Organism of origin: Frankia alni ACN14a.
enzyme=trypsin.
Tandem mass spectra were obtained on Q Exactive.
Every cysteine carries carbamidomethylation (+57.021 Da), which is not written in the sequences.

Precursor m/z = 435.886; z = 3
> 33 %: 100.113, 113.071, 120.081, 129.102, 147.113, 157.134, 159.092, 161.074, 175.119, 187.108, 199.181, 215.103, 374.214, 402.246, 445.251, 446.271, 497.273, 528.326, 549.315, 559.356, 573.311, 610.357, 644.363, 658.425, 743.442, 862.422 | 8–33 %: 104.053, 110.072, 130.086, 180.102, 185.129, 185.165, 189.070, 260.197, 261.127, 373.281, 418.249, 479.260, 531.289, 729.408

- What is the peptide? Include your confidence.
  GMGVVSMAQAAQR
Probability: 99%

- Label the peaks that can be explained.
  104.053 → Imm-M
161.074 → a_2
175.119 → y_1
189.070 → b_2
374.214 → y_3
445.251 → y_4
573.311 → y_5
862.422 → y_8

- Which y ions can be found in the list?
  y1, y3, y4, y5 and y8.

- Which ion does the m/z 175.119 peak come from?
  m/z 175.119 is y_1: the last residue (R), charge 1+.

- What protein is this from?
  Oxidoreductase (FRAAL4040, Q0RII6), residues 140 to 152.